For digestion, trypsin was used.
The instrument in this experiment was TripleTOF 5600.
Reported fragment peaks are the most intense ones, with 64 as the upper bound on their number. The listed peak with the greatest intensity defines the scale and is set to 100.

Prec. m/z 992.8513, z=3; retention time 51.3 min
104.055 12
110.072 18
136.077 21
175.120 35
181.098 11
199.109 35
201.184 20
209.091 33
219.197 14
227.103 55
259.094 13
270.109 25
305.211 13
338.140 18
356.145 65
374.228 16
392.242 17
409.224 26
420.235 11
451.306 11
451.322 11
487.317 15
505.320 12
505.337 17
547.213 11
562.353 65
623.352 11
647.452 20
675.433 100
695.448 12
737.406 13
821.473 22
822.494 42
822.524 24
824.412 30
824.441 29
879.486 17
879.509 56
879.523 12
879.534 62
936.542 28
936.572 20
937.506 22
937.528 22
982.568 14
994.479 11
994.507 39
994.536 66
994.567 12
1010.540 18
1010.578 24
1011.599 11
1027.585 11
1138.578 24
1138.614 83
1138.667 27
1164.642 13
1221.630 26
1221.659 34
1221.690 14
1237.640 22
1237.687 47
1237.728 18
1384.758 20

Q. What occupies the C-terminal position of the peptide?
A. Arginine [R].

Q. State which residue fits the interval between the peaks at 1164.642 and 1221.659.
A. The gap equals 57.017 and corresponds to glycine (G), which has a residue mass of 57.021.

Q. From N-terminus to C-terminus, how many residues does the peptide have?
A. Its length is 25 residues.

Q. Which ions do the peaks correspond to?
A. 175.120 (y1), 409.224 (y3), 623.352 (y5), 737.406 (y6), 824.412 (y7), 937.506 (y8), 994.536 (y9), 1164.642 (y11), 1221.659 (y12), 392.242 (b1), 505.337 (b2), 562.353 (b3), 675.433 (b4), 822.494 (b5), 879.523 (b6), 1010.578 (b7), 1138.614 (b8), 1237.687 (b9), 487.317 (b2-H2O), 982.568 (a7), 199.109 (internal PE-CO), 209.091 (internal PE-H2O), 227.103 (internal PE), 259.094 (internal EE), 356.145 (internal PEE), 104.055 (imm M), 136.077 (imm Y), 305.211 (cleaved tag)

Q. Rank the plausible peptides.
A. (itraq8)-SLGLFGMQVPEEYGGLGLSNTLYAR
Conf.: 99%
Also possible: none

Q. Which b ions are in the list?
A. b1, b2, b3, b4, b5, b6, b7, b8 and b9.